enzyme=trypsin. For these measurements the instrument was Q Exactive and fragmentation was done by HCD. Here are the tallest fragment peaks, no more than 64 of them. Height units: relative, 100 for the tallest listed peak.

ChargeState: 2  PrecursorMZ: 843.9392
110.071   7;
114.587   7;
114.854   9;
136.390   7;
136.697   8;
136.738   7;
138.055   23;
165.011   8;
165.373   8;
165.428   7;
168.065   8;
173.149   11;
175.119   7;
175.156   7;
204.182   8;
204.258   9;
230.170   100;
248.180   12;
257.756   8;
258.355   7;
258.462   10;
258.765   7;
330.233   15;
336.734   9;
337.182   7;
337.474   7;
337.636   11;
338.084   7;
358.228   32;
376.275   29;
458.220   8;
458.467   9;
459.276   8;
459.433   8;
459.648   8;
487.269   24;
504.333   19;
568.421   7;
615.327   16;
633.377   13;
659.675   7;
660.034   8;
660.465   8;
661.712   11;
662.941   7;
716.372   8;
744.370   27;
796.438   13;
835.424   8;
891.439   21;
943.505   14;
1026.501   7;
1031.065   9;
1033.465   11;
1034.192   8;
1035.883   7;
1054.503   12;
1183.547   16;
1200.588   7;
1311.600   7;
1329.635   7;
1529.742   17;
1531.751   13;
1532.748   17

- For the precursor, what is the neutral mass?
  1685.864 Da [(m/z − 1.00728) × 2].

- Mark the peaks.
  y1 at 376.28; y2 at 504.33; y3 at 633.38; y4 at 796.44; y5 at 943.51; b1 at 358.23; b2 at 487.27; b3 at 615.33; b4 at 744.37; b5 at 891.44; b6 at 1054.50; b7 at 1183.55; b8 at 1311.60; a1 at 330.23; a2 at 459.28; a4 at 716.37; a6 at 1026.50; prec-17^2 at 835.42; whole tag at 230.17

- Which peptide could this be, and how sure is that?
  [TMT6plex]-QEQEFYEQK[TMT6plex] [0.99]